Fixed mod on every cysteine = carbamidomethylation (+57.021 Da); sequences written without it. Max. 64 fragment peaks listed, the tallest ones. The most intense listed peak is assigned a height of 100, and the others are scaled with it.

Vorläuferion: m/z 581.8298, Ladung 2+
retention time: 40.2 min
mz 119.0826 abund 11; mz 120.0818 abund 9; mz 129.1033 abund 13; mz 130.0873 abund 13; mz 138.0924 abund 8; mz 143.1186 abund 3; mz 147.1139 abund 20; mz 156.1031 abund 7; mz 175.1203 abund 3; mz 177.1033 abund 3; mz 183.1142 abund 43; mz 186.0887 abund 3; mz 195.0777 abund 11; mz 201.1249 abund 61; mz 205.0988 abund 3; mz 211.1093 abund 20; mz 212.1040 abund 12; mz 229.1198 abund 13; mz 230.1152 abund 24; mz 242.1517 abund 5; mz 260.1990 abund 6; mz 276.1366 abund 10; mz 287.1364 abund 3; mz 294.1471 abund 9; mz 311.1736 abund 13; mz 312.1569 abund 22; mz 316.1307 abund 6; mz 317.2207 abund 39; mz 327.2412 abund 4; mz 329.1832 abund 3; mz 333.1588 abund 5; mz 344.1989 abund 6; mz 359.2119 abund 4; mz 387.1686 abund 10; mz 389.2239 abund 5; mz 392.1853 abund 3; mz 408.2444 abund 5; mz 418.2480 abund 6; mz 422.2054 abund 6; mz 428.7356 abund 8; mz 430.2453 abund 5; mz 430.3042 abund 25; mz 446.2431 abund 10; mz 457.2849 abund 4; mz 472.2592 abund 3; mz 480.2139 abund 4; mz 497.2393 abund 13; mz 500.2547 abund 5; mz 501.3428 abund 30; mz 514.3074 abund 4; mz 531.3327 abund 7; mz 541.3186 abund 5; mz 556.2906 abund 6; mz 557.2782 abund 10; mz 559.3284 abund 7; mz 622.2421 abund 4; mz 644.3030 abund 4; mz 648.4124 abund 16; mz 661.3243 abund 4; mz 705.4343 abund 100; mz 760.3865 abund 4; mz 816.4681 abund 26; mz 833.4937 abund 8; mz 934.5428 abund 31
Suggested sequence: EVTQGFALGIK
Confidence: 99%
Mass error: +4.9 ppm
Explained intensity: 70%
Bond coverage: 9 of 10
Measured neutral mass: 1161.645 Da
Stretches of unproven order: E1-V2
Identified fragments:
mz 119.0826 abund 11 (n/a); mz 120.0818 abund 9 (immonium F); mz 129.1033 abund 13 (y1-H2O); mz 130.0873 abund 13 (y1-NH3); mz 138.0924 abund 8 (n/a); mz 143.1186 abund 3 (n/a); mz 147.1139 abund 20 (y1); mz 156.1031 abund 7 (n/a); mz 175.1203 abund 3 (n/a); mz 177.1033 abund 3 (internal GF-CO); mz 183.1142 abund 43 (n/a); mz 186.0887 abund 3 (internal QG); mz 195.0777 abund 11 (n/a); mz 201.1249 abund 61 (a2); mz 205.0988 abund 3 (internal GF); mz 211.1093 abund 20 (b2-H2O); mz 212.1040 abund 12 (internal TQ-H2O); mz 229.1198 abund 13 (b2); mz 230.1152 abund 24 (internal TQ); mz 242.1517 abund 5 (internal ALG); mz 260.1990 abund 6 (y2); mz 276.1366 abund 10 (internal GFA); mz 287.1364 abund 3 (internal TQG); mz 294.1471 abund 9 (n/a); mz 311.1736 abund 13 (internal VTQ-H2O); mz 312.1569 abund 22 (b3-H2O); mz 316.1307 abund 6 (n/a); mz 317.2207 abund 39 (y3); mz 327.2412 abund 4 (n/a); mz 329.1832 abund 3 (internal VTQ); mz 333.1588 abund 5 (internal QGF); mz 344.1989 abund 6 (n/a); mz 359.2119 abund 4 (n/a); mz 387.1686 abund 10 (n/a); mz 389.2239 abund 5 (internal GFAL); mz 392.1853 abund 3 (n/a); mz 408.2444 abund 5 (n/a); mz 418.2480 abund 6 (n/a); mz 422.2054 abund 6 (n/a); mz 428.7356 abund 8 (n/a); mz 430.2453 abund 5 (n/a); mz 430.3042 abund 25 (y4); mz 446.2431 abund 10 (n/a); mz 457.2849 abund 4 (n/a); mz 472.2592 abund 3 (n/a); mz 480.2139 abund 4 (n/a); mz 497.2393 abund 13 (b5-H2O); mz 500.2547 abund 5 (n/a); mz 501.3428 abund 30 (y5); mz 514.3074 abund 4 (n/a); mz 531.3327 abund 7 (n/a); mz 541.3186 abund 5 (n/a); mz 556.2906 abund 6 (n/a); mz 557.2782 abund 10 (n/a); mz 559.3284 abund 7 (n/a); mz 622.2421 abund 4 (n/a); mz 644.3030 abund 4 (b6-H2O); mz 648.4124 abund 16 (y6); mz 661.3243 abund 4 (n/a); mz 705.4343 abund 100 (y7); mz 760.3865 abund 4 (n/a); mz 816.4681 abund 26 (y8-NH3); mz 833.4937 abund 8 (y8); mz 934.5428 abund 31 (y9)

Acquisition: The sample material stems from Homo sapiens. Fragmented by HCD.